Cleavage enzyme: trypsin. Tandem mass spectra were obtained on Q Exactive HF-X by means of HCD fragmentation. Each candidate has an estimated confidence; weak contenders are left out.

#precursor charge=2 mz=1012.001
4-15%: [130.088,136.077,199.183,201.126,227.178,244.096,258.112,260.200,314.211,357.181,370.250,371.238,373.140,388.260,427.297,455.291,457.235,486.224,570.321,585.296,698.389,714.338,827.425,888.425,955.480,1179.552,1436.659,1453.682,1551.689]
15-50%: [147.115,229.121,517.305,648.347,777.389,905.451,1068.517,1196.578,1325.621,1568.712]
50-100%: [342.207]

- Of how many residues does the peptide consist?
  It contains 16 residues.

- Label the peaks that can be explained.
  130.088 -> y_1-17 | 136.077 -> immonium Y | 147.115 -> y_1 | 199.183 -> int. LL-28 | 201.126 -> a_2 | 227.178 -> int. LL | 229.121 -> b_2 | 244.096 -> int. DQ | 258.112 -> int. QE | 260.200 -> y_2 | 314.211 -> a_3 | 342.207 -> b_3 | 357.181 -> int. LDQ | 370.250 -> y_3-18 | 373.140 -> int. DQE | 388.260 -> y_3 | 427.297 -> a_4 | 455.291 -> b_4 | 457.235 -> int. DLLD | 486.224 -> int. LDQE | 517.305 -> y_4 | 570.321 -> b_5 | 648.347 -> y_5 | 777.389 -> y_6 | 827.425 -> b_7 | 888.425 -> y_7-17 | 905.451 -> y_7 | 955.480 -> b_8 | 1068.517 -> y_8 | 1179.552 -> y_9-17 | 1196.578 -> y_9 | 1325.621 -> y_10 | 1436.659 -> y_11-17 | 1453.682 -> y_11 | 1551.689 -> y_12-17 | 1568.712 -> y_12

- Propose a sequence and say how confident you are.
  IDLLDQEQYQEMEQIK
Confidence: high, 99%

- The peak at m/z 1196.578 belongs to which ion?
  Identity of m/z 1196.578: y_9 - the last 9 residues (QYQEMEQIK), charge 1+.

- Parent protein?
  Small ribosomal subunit biogenesis GTPase RsgA (rsgA, A0AAW9K713, Carnobacterium maltaromaticum), residues 117 to 132.